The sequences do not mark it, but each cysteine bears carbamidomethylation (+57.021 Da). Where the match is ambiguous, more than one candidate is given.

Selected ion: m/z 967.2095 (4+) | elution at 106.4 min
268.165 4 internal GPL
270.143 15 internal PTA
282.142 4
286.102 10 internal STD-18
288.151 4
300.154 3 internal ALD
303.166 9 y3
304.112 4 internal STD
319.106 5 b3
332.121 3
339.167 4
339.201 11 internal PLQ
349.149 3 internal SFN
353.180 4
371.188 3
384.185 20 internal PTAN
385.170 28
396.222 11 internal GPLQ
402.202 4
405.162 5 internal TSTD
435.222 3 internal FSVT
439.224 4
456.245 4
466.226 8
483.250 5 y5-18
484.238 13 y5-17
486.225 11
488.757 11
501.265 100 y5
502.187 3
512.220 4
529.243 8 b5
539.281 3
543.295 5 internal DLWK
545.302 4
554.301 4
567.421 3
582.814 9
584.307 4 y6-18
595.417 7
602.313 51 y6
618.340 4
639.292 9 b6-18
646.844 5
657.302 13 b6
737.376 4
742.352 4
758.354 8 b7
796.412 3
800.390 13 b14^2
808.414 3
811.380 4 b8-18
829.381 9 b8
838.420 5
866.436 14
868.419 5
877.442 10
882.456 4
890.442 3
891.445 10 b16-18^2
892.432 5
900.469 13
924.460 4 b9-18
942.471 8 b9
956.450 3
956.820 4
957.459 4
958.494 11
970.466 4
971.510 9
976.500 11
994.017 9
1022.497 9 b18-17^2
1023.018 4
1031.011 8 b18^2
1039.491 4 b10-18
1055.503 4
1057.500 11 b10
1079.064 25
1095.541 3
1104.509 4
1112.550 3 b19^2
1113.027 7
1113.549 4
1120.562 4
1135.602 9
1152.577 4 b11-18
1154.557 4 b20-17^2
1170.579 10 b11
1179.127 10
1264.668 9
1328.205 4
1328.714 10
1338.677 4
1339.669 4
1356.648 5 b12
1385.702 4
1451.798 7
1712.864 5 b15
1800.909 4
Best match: TCGPLQTALDLWKDISFNYTSTDTSDFSVTPTANV
Certainty: 99%
Molecular formula: C170H257N41O60S
Theoretical neutral mass: 3864.8040 Da
Precursor mass error: +1.3 ppm
Explained intensity: 53%
Bonds covered: 16 of 34
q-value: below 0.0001
Source protein: Ribulose bisphosphate carboxylase large chain (rbcL, Q9TK52)
Position in protein: 456-490
Protein's organism: Phaeodactylum tricornutum
Observed mass: 3864.809 Da
Order taken from the database: T1-G3, P4-L5, K13-D14, S16-N18, T20-V29, P31-T32, A33-V35

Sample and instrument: Organism(s): Phaeodactylum tricornutum. Sample details: material: cells. The proteins underwent trypsin digestion. Mass spectrometer: Q Exactive Plus.